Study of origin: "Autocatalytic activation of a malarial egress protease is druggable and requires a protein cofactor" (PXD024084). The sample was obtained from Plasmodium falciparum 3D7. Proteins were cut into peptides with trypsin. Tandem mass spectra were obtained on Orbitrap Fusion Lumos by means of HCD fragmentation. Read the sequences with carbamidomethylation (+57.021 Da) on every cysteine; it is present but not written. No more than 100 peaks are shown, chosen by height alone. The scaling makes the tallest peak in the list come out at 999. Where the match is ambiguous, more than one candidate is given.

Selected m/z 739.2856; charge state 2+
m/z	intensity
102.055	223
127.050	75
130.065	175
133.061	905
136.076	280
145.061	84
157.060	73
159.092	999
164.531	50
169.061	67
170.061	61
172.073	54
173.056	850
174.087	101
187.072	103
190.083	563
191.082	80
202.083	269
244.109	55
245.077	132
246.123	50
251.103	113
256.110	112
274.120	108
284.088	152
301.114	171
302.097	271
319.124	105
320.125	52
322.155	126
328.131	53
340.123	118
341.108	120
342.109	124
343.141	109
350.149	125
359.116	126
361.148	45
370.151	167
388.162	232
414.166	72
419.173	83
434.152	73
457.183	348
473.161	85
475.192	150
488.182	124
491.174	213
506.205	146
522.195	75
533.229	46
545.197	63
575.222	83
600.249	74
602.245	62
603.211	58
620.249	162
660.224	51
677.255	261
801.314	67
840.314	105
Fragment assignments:
  159.092 Imm-W
  133.061 y1
  173.056 y2-NH3
  190.083 y2
  457.183 b4-H2O
  136.076 Imm-Y
  302.097 y3-NH3
  202.083 b2
  677.255 y6
  388.162 b3
  102.055 Imm-E
  491.174 y5
  301.114 y3-H2O
  370.151 b3-H2O
  620.249 b5-H2O
  475.192 b4
  245.077 int DE
  322.155 int YW-CO
  350.149 int YW
  251.103 int SY
  256.110 int SW-H2O
  343.141 int SWS-H2O
  274.120 int SW
  319.124 y3
  840.314 y7
  187.072 int EG
  174.087 a2
  473.161 y5-H2O
  522.195 int YWGD
  600.249 int WSYY
  434.152 y4
  414.166 int SYY
  169.061 int EG-H2O
  801.314 b6
  244.109 int WG
  172.073 y2-H2O
  320.125 y3 13C
  660.224 y6-NH3
  246.123 int SW-CO
  361.148 int SWS
What it could be: {"NSWSYYWGDEGN": 0.99}
Modifications: none; Elemental formula: C67H80N16O23; Calculated monoisotopic mass: 1476.5582 Da; Precursor mass error: -1.1 ppm; Share of listed intensity explained: 81%; Neutral mass: 1476.557 Da; Residues the ladder does not order: N1-S2